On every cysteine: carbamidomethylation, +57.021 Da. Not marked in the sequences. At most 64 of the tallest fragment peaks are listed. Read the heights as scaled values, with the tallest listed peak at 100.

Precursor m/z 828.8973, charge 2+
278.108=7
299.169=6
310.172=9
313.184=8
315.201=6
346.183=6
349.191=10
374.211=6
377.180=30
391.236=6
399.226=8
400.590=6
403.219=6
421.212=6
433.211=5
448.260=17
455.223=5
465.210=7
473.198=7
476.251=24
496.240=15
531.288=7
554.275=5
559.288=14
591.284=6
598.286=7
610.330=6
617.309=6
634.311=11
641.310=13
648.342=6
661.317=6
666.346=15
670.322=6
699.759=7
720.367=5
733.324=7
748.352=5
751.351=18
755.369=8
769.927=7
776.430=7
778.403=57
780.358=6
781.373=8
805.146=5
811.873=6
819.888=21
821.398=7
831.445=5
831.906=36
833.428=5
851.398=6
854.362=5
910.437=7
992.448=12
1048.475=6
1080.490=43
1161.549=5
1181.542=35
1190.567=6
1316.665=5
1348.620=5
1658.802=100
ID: VGYGVTGNQDGIGEYK 0.99
Mods: none | Chemical formula: C72H109N19O26 | Calculated mass: 1655.7791 Da | Share of listed intensity explained: 35% | Bonds covered: 10 of 15 | Measured neutral mass: 1655.780 Da | Residues whose order the peaks leave open: V1-G4, G13-E14, Y15-K16
Marked peaks: 310.172 [y2], 377.180 [b4], 421.212 [y3-H2O], 455.223 [y8(2+)], 476.251 [b5], 496.240 [y4], 559.288 [b6-H2O], 591.284 [y11(2+)], 634.311 [b7], 648.342 [y6-H2O], 666.346 [y6], 720.367 [a8], 748.352 [b8], 781.373 [y7], 819.888 [prec-H2O(2+)], 1048.475 [b11], 1080.490 [y10], 1161.549 [b12], 1181.542 [y11]

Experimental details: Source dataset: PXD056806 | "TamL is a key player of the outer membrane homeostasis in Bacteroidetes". The specimen is from Flavobacterium johnsoniae. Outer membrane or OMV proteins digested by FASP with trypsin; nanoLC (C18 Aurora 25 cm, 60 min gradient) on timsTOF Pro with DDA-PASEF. Protein cleavage by trypsin. Data were collected on timsTOF Pro.